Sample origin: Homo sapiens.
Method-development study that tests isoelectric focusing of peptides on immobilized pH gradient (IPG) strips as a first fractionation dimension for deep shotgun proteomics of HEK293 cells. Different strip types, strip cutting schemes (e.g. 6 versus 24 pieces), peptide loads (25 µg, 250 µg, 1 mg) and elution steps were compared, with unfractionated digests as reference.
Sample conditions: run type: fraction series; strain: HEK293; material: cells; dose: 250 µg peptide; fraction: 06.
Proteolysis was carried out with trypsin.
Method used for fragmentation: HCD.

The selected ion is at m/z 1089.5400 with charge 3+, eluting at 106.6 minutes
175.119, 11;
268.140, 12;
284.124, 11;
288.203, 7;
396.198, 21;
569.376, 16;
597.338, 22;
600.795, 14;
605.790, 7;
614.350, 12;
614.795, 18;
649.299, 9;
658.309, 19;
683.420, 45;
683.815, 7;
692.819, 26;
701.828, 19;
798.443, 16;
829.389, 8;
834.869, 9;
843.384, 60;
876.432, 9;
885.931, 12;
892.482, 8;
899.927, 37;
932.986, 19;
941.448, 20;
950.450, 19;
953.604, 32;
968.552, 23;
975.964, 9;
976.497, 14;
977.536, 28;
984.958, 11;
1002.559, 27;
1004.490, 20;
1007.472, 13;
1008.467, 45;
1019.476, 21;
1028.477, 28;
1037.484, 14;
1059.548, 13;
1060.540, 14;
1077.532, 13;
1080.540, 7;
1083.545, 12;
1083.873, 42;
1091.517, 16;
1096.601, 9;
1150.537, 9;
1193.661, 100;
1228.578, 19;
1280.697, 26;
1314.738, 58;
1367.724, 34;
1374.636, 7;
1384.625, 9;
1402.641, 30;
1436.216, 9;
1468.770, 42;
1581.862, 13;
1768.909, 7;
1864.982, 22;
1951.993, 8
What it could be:
1) [-17.0265]-QRQPPGTQQSHSSPGEITSSPQGLDNPALLR (99%)
Monoisotopic mass: 3265.6076 Da
Precursor mass error: -2.9 ppm
Bonds covered: 20 of 30
Source protein: Protein DDI1 homolog 2 (DDI2, Q5TDH0)
Location: 109-139
Precursor neutral mass: 3265.598 Da
Assignments: 175.119: y1 | 268.140: b2 | 284.124: int. PGE | 288.203: y2 | 396.198: b3 | 569.376: y5 | 597.338: y11^2+ | 605.790: b11-H2O^2+ | 614.795: b11^2+ | 649.299: b12-H2O^2+ | 658.309: b12^2+ | 683.420: y6 | 692.819: b13-H2O^2+ | 701.828: b13^2+ | 798.443: y7 | 834.869: b16-NH3^2+ | 843.384: b16^2+ | 876.432: b8 | 899.927: b17^2+ | 932.986: y18^2+ | 941.448: b18-H2O^2+ | 950.450: b18^2+ | 968.552: y9 | 976.497: y19^2+ | 984.958: b19-H2O^2+ | 1004.490: b9 | 1028.477: b20-H2O^2+ | 1037.484: b20^2+ | 1083.545: precursor-H2O^3+ | 1083.873: precursor-NH3^3+ | 1091.517: b10 | 1096.601: y10 | 1193.661: y11 | 1228.578: b11 | 1280.697: y12 | 1367.724: y13 | 1384.625: b13-H2O | 1402.641: b13 | 1436.216: y28^2+ | 1468.770: y14 | 1581.862: y15 | 1864.982: y18 | 1951.993: y19